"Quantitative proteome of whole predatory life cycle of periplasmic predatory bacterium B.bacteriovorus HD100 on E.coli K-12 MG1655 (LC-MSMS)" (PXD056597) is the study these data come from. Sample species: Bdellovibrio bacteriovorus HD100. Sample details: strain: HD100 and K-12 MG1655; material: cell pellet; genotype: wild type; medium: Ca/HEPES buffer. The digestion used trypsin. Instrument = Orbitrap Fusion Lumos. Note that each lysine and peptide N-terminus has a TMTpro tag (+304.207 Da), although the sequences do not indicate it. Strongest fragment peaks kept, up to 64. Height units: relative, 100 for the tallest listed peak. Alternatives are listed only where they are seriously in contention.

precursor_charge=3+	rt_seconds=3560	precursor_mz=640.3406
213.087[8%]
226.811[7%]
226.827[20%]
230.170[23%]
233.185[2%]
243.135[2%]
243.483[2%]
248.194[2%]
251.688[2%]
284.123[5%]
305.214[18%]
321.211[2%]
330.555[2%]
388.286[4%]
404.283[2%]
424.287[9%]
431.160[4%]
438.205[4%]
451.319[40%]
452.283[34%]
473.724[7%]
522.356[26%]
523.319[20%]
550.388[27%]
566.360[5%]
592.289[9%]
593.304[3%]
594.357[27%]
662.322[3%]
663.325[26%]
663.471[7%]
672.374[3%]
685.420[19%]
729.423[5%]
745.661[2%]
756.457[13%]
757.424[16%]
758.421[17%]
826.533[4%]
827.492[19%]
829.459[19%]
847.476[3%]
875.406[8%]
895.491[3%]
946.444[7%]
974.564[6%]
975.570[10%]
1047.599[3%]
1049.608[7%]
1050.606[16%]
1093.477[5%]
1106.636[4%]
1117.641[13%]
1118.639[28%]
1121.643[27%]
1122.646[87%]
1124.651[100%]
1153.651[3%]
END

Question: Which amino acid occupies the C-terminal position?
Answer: Lysine, K.

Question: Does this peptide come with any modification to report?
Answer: Yes, it bears oxidation on M8.

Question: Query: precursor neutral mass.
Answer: Computed: 1918.000 Da. Method: (m/z − 1.00728) × 3.

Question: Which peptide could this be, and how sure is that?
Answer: DGDAPDAM[Oxidation]YIVK, 99%

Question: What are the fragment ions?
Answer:
305.214: intact tag
451.319: y1
550.388: y2
592.289: b3
663.325: b4
663.471: y3
826.533: y4
875.406: b6
946.444: b7
1093.477: b8

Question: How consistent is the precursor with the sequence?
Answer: Referenced to the computed m/z of 640.3407, the error is -0.2 ppm.